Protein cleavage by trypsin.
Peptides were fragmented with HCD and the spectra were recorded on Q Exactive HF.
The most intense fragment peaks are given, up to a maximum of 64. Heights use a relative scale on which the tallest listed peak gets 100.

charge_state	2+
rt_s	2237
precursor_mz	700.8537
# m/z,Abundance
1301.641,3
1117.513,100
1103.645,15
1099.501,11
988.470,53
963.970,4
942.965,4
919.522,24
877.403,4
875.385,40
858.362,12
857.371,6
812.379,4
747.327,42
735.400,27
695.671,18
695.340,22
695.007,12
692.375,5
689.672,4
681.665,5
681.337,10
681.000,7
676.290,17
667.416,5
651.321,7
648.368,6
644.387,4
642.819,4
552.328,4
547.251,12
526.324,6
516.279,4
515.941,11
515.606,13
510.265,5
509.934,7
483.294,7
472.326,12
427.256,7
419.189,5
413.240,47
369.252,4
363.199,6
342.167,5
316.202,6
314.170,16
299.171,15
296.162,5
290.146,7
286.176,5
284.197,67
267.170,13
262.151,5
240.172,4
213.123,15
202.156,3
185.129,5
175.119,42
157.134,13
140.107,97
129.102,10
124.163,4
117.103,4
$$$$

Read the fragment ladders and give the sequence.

Neutral precursor mass: 1399.693 Da, from m/z 700.8537 at charge 2+.

y series, C-terminal end first, starting from the mass of water plus a proton (19.018):
y1 175.119: +156.101 = R
y2 290.146: +115.027 = D
y3 419.189: +129.043 = E
y4 547.251: +128.062 = Q
y5 676.290: +129.039 = E
y6 747.327: +71.037 = A
y7 875.385: +128.058 = Q
y8 988.470: +113.085 = L/I
y9 1117.513: +129.043 = E
y(n) 1301.641: +184.128 = maybe A + L/I; order not shown
Subtract the last y ion from the whole peptide (MH+): 99.06 = V

b-ion series, N-terminus onward, starting at 1.007 (a proton):
b(n) 284.197: +283.190 = a gap, left open
b(n) 413.240: +129.043 = E
b(n) 526.324: +113.084 = L/I

These steps get as far as V(184.128 Da)ELQAEQEDR, leaving the gaps open. Any L could be I.

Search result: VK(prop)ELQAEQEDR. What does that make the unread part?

Gap 184.128 -> K(prop) (184.121)
Peptide mass: 1399.694 Da (calculated).

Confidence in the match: 90%
Fragment annotation: y(9) at 1117.513, b(2) at 284.197, y(8) at 988.470, b(3) at 413.240, y(6) at 747.327, y(1) at 175.119, y(7) at 875.385, y(5) at 676.290, int K(prop)E at 314.170, b(2)-NH3 at 267.170, y(7)-NH3 at 858.362, y(4) at 547.251, y(9)-H2O at 1099.501, y(10)++ at 651.321, int K(prop)EL at 427.256, y(2) at 290.146, y(7)-H2O at 857.371, b(4) at 526.324, int K(prop)E-H2O at 296.162, y(3) at 419.189, int K(prop)E-CO at 286.176, y(10) at 1301.641